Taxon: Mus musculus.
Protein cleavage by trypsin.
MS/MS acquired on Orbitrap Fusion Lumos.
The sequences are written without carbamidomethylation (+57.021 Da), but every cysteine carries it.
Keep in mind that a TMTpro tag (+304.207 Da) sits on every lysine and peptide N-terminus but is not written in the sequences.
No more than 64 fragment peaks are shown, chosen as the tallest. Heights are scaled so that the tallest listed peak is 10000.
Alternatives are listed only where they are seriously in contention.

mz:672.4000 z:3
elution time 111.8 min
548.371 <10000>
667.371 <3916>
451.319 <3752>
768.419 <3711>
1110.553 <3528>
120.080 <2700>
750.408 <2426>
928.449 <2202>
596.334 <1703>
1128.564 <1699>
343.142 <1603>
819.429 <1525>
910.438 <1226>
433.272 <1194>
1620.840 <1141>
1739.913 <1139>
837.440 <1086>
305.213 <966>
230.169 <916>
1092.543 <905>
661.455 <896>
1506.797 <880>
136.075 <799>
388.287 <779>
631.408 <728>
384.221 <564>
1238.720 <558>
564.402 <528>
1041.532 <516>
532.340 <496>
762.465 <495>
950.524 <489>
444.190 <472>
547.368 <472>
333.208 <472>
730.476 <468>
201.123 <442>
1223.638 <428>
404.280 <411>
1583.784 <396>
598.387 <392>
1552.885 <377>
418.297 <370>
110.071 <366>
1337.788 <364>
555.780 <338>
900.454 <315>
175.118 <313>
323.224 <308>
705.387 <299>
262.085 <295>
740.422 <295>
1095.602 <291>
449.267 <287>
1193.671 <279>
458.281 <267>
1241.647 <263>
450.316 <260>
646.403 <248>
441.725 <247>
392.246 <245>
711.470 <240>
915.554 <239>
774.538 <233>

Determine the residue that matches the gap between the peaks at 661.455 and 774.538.
They sit 113.083 apart, and that matches leucine or isoleucine (L/I) (residue mass 113.084).

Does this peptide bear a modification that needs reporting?
None.

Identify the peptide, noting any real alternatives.
QYATCLSLLLPK
Certainty: almost certain

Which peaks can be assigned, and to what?
imm(Y) = 136.075, internal LS = 201.123, internal TC = 262.085, whole tag = 305.213, b1 = 433.272, y1 = 451.319, y2 = 548.371, b2 = 596.334, y3 = 661.455, b3 = 667.371, a4 = 740.422, b4-H2O = 750.408, b4 = 768.419, y4 = 774.538, a5 = 900.454, b5-H2O = 910.438, b5 = 928.449, b6 = 1041.532, b7-H2O = 1110.553, b7 = 1128.564, b8-H2O = 1223.638, b8 = 1241.647

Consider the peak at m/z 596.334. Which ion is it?
You are looking at b2 at m/z 596.334, which corresponds to the first 2 residues (QY), charge 1+.

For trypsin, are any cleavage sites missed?
None present.

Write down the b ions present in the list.
b1, b2, b3, b4, b5, b6, b7 and b8.

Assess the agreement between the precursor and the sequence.
A theoretical m/z of 672.4000 puts the error at 0.0 ppm.